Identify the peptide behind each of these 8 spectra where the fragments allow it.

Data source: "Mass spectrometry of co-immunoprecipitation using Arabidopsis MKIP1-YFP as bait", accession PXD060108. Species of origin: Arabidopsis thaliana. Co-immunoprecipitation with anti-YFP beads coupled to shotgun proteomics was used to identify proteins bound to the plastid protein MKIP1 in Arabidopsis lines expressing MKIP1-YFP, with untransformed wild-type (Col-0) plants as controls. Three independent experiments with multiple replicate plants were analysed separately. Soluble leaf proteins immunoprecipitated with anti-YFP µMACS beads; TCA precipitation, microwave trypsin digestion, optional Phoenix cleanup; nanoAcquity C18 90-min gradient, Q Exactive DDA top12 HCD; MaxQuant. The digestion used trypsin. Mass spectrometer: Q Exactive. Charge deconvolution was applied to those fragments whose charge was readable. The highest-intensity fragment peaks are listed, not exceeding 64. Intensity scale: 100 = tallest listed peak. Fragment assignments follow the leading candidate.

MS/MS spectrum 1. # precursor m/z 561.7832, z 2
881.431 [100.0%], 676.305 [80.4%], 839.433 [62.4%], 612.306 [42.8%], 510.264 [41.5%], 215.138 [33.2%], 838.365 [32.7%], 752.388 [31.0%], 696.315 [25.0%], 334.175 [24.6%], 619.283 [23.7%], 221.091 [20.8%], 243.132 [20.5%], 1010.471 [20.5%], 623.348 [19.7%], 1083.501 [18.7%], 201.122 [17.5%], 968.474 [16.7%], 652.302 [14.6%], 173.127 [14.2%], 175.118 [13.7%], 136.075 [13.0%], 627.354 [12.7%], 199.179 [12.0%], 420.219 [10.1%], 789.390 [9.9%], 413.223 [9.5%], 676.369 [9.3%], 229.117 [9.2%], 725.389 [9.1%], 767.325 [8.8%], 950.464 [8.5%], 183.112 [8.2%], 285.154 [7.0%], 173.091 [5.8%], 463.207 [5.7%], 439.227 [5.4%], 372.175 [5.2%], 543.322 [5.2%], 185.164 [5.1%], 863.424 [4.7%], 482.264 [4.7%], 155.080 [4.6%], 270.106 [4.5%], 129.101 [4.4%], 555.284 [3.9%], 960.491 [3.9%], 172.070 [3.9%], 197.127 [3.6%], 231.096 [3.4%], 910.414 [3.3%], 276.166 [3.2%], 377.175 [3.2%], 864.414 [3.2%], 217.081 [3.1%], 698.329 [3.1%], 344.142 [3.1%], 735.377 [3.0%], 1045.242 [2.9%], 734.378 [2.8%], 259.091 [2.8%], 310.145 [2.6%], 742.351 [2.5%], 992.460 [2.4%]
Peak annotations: 129.101 y1-H2O | 136.075 immonium Y | 221.091 b2 | 310.145 y6++ | 334.175 b3 | 555.284 y6-CH4SO | 612.306 y7-CH4SO | 619.283 y6 | 676.305 y7 | 725.389 y8-CH4SO | 789.390 y8
Likeliest peptide: YGLIGPNGM(ox)GK (fairly high, 90%)
Chemical formula: C49H79N13O15S
Precursor mass error: -1.9 ppm
Observed mass: 1121.552 Da

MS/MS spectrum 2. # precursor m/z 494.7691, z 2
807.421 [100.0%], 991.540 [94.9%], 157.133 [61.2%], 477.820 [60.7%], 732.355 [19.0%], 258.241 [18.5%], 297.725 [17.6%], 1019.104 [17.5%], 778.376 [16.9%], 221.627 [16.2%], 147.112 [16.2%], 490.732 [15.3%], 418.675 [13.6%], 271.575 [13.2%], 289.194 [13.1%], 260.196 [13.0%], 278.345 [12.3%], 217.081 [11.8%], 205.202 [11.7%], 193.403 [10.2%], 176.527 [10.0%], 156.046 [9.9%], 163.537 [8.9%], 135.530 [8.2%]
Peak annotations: -
Likeliest peptide: unknown
Observed mass: 987.524 Da

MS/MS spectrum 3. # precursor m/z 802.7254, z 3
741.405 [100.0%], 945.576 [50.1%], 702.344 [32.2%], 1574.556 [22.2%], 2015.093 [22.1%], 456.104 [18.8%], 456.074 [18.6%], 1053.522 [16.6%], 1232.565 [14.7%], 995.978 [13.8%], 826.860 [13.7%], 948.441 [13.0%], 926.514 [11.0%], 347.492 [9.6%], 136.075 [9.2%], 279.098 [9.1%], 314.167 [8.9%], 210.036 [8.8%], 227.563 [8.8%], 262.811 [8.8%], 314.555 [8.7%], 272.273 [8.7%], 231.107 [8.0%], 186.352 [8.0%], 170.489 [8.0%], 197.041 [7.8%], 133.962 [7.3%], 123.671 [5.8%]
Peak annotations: 136.075 immonium Y | 702.344 y7 | 948.441 b8 | 995.978 b18++
Likeliest peptide: EDEVLQYARVVIDCATANPDGK (low, 45%) / none of these (low, 55%)
Observed mass: 2405.154 Da

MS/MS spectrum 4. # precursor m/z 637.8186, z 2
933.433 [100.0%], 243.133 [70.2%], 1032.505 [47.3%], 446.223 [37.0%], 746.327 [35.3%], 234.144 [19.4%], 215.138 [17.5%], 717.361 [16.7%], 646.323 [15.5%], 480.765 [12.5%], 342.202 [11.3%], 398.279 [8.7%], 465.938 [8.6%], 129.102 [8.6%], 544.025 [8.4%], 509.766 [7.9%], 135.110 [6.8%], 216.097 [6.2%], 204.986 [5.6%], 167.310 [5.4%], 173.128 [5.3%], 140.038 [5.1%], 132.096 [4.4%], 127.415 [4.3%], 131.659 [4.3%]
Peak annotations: 215.138 a2 | 243.133 b2 | 342.202 b3 | 646.323 y6 | 717.361 y7 | 933.433 y9 | 1032.505 y10
Likeliest peptide: IEVSEAGNNVSR (medium, 80%) / none of these (very low, 20%)
Observed mass: 1273.623 Da

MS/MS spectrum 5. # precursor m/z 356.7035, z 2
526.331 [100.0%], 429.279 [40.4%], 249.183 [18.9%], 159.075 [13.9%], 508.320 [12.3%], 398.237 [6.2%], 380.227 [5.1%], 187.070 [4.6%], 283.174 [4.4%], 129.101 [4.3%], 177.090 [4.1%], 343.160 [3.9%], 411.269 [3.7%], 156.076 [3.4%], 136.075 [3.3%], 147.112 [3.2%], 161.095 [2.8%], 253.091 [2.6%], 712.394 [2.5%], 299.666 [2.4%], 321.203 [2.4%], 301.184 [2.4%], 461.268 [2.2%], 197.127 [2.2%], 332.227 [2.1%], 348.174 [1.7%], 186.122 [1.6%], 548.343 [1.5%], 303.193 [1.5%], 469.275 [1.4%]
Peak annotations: 129.101 y1-H2O | 147.112 y1 | 159.075 a2 | 186.122 internal-GK | 187.070 b2 | 283.174 internal-PGK | 332.227 y3 | 380.227 internal-PPGK | 411.269 y4-H2O | 429.279 y4 | 526.331 y5 | 712.394 precursor
Likeliest peptide: DAPPGKK (medium, 80%) / none of these (very low, 20%)
Observed mass: 711.392 Da

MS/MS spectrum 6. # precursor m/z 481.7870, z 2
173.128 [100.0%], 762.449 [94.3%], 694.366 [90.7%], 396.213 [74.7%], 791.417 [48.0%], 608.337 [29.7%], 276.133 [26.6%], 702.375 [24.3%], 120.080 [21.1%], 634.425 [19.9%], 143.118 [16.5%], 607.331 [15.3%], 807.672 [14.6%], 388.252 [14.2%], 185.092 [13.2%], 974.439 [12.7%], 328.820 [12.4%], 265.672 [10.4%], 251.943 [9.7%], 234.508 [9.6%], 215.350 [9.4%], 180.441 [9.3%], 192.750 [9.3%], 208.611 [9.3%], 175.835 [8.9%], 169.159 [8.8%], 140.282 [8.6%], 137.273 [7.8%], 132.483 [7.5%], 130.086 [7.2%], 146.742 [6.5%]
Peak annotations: -
Likeliest peptide: no reliable match
Observed mass: 961.559 Da

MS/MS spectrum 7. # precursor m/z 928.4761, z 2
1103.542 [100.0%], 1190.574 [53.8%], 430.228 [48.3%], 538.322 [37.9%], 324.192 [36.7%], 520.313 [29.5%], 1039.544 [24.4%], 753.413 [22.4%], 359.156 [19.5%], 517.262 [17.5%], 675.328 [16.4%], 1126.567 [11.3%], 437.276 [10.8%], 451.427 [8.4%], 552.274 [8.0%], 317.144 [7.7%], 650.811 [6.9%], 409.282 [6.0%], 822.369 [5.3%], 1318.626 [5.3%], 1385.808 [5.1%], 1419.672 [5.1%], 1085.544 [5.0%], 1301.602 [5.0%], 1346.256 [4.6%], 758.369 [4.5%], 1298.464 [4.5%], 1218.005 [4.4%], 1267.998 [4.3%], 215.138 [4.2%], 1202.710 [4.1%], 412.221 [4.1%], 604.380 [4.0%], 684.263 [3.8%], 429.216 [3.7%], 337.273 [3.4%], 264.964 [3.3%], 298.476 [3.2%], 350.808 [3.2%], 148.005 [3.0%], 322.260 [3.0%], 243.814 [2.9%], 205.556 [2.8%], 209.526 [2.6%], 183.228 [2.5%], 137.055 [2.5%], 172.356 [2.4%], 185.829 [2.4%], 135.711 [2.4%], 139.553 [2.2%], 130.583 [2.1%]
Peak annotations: -
Likeliest peptide: no confident match
Observed mass: 1854.938 Da

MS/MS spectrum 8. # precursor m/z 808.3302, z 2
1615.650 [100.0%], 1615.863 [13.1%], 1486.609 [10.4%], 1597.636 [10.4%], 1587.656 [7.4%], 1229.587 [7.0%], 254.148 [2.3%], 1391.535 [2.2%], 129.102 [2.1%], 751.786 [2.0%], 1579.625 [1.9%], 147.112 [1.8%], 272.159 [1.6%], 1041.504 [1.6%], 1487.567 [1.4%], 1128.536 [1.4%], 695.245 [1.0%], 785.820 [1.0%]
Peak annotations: 129.102 y1-H2O | 147.112 y1 | 1486.609 y11 | 1615.650 precursor
Likeliest peptide: ENDM(ox)EEKFEDWK (low, 40%) / none of these (low, 60%)
Observed mass: 1614.646 Da